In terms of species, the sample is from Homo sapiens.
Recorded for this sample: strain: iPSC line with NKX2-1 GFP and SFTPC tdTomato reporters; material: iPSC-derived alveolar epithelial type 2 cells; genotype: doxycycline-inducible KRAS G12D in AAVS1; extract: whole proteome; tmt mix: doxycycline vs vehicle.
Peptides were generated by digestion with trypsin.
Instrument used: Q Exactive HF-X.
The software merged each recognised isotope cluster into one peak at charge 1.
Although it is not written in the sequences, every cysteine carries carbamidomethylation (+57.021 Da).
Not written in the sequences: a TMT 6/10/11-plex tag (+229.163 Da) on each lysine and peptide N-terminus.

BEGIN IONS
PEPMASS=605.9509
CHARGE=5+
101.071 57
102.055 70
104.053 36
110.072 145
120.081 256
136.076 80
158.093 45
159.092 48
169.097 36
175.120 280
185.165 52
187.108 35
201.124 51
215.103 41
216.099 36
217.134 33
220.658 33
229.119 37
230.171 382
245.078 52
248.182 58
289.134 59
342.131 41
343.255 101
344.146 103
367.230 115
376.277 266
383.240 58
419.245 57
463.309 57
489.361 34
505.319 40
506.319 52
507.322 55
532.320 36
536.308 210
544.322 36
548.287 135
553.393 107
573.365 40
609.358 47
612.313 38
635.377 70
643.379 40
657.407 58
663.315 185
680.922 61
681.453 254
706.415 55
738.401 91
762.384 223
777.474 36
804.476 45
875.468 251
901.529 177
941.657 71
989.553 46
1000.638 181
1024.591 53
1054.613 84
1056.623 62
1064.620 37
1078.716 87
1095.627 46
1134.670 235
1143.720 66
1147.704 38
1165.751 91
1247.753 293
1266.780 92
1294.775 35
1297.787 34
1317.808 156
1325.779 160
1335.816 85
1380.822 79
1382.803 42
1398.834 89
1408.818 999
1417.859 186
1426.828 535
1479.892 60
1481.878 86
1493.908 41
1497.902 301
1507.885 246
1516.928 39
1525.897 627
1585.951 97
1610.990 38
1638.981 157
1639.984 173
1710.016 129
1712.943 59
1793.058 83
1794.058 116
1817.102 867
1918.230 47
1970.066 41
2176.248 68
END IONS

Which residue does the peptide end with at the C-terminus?
R, arginine.

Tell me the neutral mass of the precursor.
3024.718 Da, the result of (m/z minus 1.00728) times 5.

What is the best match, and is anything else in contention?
{"KQLLHSCTVIATNILLVDEIMR": "99%"}

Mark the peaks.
{"1408.82": "b8-H2O", "1525.90": "b9", "1426.83": "b8", "230.17": "intact tag", "1497.90": "a9", "175.12": "y1", "875.47": "y7", "1507.89": "b9-H2O", "762.38": "y6", "663.32": "y5", "1639.98": "b10 isotope", "1325.78": "b7", "1638.98": "b10", "110.07": "immonium H", "548.29": "y4", "1710.02": "b11", "1794.06": "b12-H2O isotope", "344.15": "internal VDE", "1165.75": "b6", "1398.83": "a8", "1078.72": "b5", "1793.06": "b12-H2O", "941.66": "b4", "102.06": "immonium E", "289.13": "y2-NH3", "419.25": "y3", "101.07": "immonium Q", "158.09": "y1-NH3", "1610.99": "a10", "104.05": "immonium M", "1297.79": "a7"}